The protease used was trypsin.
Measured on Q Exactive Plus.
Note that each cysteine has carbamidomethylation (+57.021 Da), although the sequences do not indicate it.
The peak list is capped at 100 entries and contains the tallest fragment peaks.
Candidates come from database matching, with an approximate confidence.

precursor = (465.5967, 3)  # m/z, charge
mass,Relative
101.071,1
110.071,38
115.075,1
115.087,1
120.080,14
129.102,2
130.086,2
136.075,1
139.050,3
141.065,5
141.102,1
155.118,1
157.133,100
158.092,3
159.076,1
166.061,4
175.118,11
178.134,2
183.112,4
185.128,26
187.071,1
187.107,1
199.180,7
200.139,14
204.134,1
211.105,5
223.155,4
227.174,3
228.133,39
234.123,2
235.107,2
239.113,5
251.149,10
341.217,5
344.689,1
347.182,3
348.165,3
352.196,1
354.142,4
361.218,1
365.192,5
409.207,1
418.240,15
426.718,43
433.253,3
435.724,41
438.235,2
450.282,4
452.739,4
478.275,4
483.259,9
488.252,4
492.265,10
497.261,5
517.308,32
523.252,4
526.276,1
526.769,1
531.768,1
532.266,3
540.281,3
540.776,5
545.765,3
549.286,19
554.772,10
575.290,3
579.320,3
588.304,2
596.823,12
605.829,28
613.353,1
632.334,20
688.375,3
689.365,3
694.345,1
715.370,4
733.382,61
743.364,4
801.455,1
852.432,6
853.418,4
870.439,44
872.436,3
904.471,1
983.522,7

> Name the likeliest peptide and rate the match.
ALLNIHTDVGSVR (very high)

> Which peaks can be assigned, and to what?
- a2, 157.133
- y7, 733.382
- y8, 870.439
- y8-H2O^2, 426.718
- y8^2, 435.724
- internal LN, 228.133
- immonium H, 110.071
- y5, 517.308
- y11^2, 605.829
- b2, 185.128
- y6, 632.334
- y10^2, 549.286
- y4, 418.240
- internal LN-CO, 200.139
- y11-H2O^2, 596.823
- y1, 175.118
- internal IH, 251.149
- y9^2, 492.265
- y9-H2O^2, 483.259
- internal LL-CO, 199.180
- y9, 983.522
- y8-H2O, 852.432
- y10-NH3^2, 540.776
- internal LLN, 341.217
- internal NIH, 365.192
- internal HT, 239.113
- internal IH-CO, 223.155
- y8-NH3, 853.418
- y7-H2O, 715.370
- internal LNIH, 478.275
- internal HTD, 354.142
- y10-H2O^2, 540.281
- y1-NH3, 158.092
- internal LL, 227.174
- internal SV, 187.107
- y3, 361.218
- internal IHT, 352.196

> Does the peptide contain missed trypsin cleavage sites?
No missed sites.

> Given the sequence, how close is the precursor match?
Referenced to the computed m/z of 465.5965, the error is +0.4 ppm.